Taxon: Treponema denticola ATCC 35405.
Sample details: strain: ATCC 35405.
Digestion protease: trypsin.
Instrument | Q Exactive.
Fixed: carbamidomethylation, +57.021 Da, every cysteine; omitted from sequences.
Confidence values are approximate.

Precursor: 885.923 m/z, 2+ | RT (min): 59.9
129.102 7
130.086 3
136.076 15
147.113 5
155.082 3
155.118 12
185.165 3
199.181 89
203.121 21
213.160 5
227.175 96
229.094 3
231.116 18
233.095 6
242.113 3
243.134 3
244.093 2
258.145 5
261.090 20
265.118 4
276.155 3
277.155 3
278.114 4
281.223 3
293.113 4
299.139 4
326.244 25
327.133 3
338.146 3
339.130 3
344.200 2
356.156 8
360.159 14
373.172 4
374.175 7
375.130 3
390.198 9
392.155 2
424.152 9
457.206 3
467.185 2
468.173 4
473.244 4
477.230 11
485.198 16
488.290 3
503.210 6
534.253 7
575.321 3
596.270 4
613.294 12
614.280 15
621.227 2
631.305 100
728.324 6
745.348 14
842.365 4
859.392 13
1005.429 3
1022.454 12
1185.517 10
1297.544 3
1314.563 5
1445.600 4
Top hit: LIVMEYYNNPGSNEK (prob. 0.99)
PTMs: none; Calculated mass: 1769.8294 Da; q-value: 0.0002; Protein's organism: Treponema denticola; Neutral mass: 1769.831 Da
Ions assigned: y1 +K at 147.11; y2 +E at 276.16; y3 +N at 390.20; y4 +S at 477.23; y5 +G at 534.25; y6 +P at 631.31; y7 +N at 745.35; y8 +N at 859.39; y9 +Y at 1022.45; y10 +Y at 1185.52; y11 +E at 1314.56; y12 +M at 1445.60; b2 +LI at 227.18; b3 +V at 326.24; y1-H2O at 129.10; y1-NH3 at 130.09; y2-H2O at 258.15; y6-H2O at 613.29; y6-NH3 at 614.28; y7-NH3 at 728.32; y8-NH3 at 842.37; y9-NH3 at 1005.43; y11-NH3 at 1297.54; a2 at 199.18; PG internal at 155.08; IV-CO internal at 185.17; VM-CO internal at 203.12; IV internal at 213.16; NN internal at 229.09; VM internal at 231.12; ME-CO internal at 233.10; PGS internal at 242.11; NE internal at 244.09; ME internal at 261.09; EY-CO internal at 265.12; YN internal at 278.11; EY internal at 293.11; YY-CO internal at 299.14; YY internal at 327.13; IVM internal at 344.20; NPGS internal at 356.16; VME internal at 360.16; YNN internal at 392.16; MEY internal at 424.15; IVME internal at 473.24; PGSNE internal at 485.20; imm(Y) at 136.08